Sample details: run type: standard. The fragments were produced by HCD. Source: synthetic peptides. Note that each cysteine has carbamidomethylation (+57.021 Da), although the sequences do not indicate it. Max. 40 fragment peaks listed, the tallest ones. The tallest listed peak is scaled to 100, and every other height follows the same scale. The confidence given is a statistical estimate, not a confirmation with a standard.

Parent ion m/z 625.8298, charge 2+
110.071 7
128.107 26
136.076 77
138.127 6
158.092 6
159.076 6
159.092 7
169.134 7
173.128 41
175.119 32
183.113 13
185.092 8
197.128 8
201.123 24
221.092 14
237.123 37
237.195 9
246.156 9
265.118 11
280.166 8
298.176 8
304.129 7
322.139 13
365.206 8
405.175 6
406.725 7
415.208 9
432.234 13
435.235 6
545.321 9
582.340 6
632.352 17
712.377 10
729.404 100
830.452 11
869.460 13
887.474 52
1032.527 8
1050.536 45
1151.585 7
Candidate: VTYGTPSLWAR - high, 99%
Modifications: none; Error: -0.4 ppm; Order not shown by the fragments: none
Explained peaks: 729.404 y6, 136.076 Imm-Y, 887.474 y8, 1050.536 y9, 173.128 a2, 237.123 int(TY-CO), 175.119 y1, 201.123 b2, 632.352 y5, 221.092 int(YG), 869.460 y8-H2O, 432.234 y3, 183.113 b2-H2O, 322.139 int(TYG), 830.452 y7, 265.118 int(TY), 712.377 y6-NH3, 545.321 y4, 246.156 y2, 415.208 y3-NH3, 280.166 int(PSL-H2O), 365.206 y6++, 298.176 int(PSL), 1032.527 y9-H2O, 185.092 int(PS), 304.129 int(TYG-H2O), 1151.585 y10, 159.092 Imm-W, 406.725 y7-H2O++, 435.235 y8-H2O++, 158.092 y1-NH3, 159.076 int(GT)